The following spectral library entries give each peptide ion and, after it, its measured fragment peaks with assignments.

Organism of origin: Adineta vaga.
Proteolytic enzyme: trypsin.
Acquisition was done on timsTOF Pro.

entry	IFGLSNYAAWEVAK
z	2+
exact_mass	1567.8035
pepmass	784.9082
- 233.164	169 a2
- 317.215	174 y3
- 318.182	703 b3
- 326.169	130
- 365.144	144 int. SNY
- 387.200	141
- 403.269	289 a4
- 431.268	230 b4
- 446.261	336 y4
- 501.242	112
- 507.220	119
- 519.257	156
- 557.272	133
- 570.311	138
- 597.305	142
- 606.269	140
- 614.324	114 b6-H2O
- 615.328	161
- 632.340	551 b6
- 646.314	116 y12-NH3 2+
- 665.292	202
- 677.321	116
- 703.378	619 y6
- 728.368	289 y13 2+
- 728.870	289 y13 2+ 13C
- 733.357	108
- 736.327	112
- 753.356	107
- 767.406	130
- 774.417	999 y7
- 776.902	146
- 786.889	154
- 823.336	111
- 937.478	687 b9
- 962.477	123
- 1051.520	554 y9
- 1133.558	169
- 1138.555	846 y10
- 1251.635	207 y11
- 1308.656	481 y12
ID confidence: 0.99

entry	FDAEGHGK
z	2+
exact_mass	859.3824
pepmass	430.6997
- 217.097	24
- 235.108	30 a2
- 263.105	99 b2
- 299.654	27 y6 2+
- 306.147	22 a3
- 320.119	24
- 324.132	55 int. EGH
- 334.138	20 b3
- 341.193	135 y3
- 342.203	22
- 363.178	115
- 367.169	33
- 377.157	20
- 381.154	29 int. EGHG
- 395.170	54 int. AEGH
- 398.215	138 y4
- 399.210	43
- 400.688	30
- 421.692	22 prec-H2O 2+
- 434.179	43
- 452.194	28
- 464.189	41
- 470.183	20
- 470.198	36
- 482.198	146
- 509.246	45 y5-H2O
- 510.194	103
- 527.258	319 y5
- 562.273	25
- 567.218	78
- 580.283	138 y6-H2O
- 585.228	44
- 598.296	741 y6
- 629.262	28
- 678.291	28
- 695.312	200 y7-H2O
- 696.306	106
- 697.296	28
- 713.293	33
- 713.322	999 y7
ID confidence: 0.99